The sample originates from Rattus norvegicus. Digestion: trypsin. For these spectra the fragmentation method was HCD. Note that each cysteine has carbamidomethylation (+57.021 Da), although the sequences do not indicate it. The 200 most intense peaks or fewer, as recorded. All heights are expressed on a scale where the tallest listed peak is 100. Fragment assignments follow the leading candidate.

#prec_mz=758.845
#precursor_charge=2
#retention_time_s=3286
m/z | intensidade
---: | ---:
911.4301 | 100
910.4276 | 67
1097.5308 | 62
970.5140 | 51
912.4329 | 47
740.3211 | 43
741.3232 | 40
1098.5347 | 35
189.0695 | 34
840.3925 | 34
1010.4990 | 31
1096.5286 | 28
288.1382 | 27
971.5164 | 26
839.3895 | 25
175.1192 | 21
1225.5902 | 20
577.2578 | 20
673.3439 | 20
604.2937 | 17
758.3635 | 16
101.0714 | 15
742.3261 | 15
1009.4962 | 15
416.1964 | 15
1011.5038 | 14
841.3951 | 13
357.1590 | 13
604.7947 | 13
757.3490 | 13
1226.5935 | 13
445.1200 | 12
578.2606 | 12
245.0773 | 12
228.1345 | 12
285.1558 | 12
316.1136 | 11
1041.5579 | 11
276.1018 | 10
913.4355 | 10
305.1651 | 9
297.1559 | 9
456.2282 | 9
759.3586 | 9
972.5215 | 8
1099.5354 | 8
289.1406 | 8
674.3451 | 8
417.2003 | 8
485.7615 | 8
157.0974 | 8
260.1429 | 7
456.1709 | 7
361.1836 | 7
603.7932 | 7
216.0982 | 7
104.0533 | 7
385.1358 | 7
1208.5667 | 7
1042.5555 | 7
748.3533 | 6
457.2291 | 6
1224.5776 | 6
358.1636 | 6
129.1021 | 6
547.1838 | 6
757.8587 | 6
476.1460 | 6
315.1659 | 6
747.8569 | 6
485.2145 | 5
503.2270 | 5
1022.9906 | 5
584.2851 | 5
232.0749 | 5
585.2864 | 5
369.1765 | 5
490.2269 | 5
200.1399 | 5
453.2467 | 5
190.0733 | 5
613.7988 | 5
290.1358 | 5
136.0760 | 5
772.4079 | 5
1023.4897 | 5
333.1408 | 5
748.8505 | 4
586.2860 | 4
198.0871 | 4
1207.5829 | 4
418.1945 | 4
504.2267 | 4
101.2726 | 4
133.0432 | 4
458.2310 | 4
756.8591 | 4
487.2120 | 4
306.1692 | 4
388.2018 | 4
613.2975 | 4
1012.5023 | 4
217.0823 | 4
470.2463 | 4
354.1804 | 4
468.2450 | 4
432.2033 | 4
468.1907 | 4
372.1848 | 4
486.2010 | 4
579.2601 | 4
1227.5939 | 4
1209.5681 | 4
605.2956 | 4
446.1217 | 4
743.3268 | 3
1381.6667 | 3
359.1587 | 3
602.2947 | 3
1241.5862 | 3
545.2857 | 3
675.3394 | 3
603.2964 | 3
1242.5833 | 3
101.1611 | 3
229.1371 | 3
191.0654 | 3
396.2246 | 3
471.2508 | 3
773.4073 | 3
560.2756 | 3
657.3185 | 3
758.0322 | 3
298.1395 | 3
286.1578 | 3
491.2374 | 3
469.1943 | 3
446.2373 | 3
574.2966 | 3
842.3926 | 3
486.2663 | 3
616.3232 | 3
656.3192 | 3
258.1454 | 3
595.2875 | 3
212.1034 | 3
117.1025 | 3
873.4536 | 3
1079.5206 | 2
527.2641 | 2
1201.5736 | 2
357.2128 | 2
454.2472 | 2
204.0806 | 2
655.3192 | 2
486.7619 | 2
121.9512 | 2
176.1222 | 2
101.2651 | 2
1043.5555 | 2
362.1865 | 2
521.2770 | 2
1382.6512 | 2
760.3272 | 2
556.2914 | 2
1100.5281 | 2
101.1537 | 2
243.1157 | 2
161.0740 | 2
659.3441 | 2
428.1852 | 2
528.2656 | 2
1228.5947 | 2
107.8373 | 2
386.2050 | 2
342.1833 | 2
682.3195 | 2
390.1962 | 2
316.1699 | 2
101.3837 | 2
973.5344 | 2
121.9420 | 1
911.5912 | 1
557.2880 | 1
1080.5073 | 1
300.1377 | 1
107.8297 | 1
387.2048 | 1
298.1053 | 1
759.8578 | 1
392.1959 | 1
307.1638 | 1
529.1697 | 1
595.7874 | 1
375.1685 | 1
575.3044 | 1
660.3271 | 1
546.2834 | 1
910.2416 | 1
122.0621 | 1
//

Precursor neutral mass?
Subtract 1.00728 from the m/z and multiply the result by 2: 1515.675 Da.

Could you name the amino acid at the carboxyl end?
Cysteine (C).

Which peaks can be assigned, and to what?
C(cam) immonium: 133.0432
a2: 217.0823
b2: 245.0773
y2: 276.1018
b3-H2O: 298.1053
b3: 316.1136
y3: 432.2033
b4: 476.1460
y9++: 485.7615
y9++ isotope: 486.2663
y10++: 521.2770
b5-H2O: 529.1697
y4: 545.2857
b5: 547.1838
y5: 616.3232
y6-NH3: 656.3192
y6: 673.3439
y6 isotope: 674.3451
y7: 772.4079
y7 isotope: 773.4073
y8: 873.4536
y9: 970.5140
y9 isotope: 971.5164
y9 2nd isotope: 972.5215
y10: 1041.5579
y10 isotope: 1042.5555
y10 2nd isotope: 1043.5555
y11: 1201.5736
b12-NH3: 1224.5776
b12: 1241.5862
b12 isotope: 1242.5833

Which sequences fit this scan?
DEACAPTVGALRPC, confident